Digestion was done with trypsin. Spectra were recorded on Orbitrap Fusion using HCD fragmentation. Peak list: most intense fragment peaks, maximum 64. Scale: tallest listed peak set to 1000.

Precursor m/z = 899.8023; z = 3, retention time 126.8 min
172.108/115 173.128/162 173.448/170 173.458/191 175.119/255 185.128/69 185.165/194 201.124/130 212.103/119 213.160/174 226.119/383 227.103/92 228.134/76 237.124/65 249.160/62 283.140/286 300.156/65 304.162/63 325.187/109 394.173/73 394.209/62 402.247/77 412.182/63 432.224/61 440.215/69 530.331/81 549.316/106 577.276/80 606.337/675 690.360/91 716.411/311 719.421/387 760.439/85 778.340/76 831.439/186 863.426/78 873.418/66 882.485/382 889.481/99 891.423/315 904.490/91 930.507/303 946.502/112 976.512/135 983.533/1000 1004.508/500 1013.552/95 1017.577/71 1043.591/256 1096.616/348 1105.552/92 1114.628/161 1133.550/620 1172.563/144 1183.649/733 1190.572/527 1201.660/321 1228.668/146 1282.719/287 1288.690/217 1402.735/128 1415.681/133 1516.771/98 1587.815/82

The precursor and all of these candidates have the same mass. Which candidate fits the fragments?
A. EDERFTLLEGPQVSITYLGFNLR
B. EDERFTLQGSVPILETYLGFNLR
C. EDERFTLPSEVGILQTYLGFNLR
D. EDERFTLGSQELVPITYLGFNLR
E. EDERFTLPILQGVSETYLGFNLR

A, sequence EDERFTLLEGPQVSITYLGFNLR. The b and y ions that match come to 16 for A, 9 for B, 9 for C, 10 for D and 9 for E.

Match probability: 99%
Peak identities:
175.12,y1
402.25,y3
549.32,y4
606.34,y5
719.42,y6
882.49,y7
983.53,y8
1096.62,y9
1183.65,y10
1282.72,y11
778.34,b6
891.42,b7
1004.51,b8
1133.55,b9
1190.57,b10
1415.68,b12
873.42,b7-H2O
1172.56,b10-H2O
863.43,a7
976.51,a8
1105.55,a9
173.13,SI-CO internal
201.12,SI internal
226.12,PQ internal
228.13,QV internal
283.14,GPQ internal
300.16,LEG internal
325.19,PQV internal
412.18,EGPQ internal
432.22,LGFN internal
Looks chimeric with: VLANNSSAIVDWLIER, charge 2, m/z 900.49; its peaks: b2 213.16, y2 304.16, y4 530.33, y5 716.41, y6 831.44, y7 930.51, y8 1043.59, y9 1114.63, y10 1201.66, y11 1288.69, y12 1402.74, y13 1516.77, y14 1587.82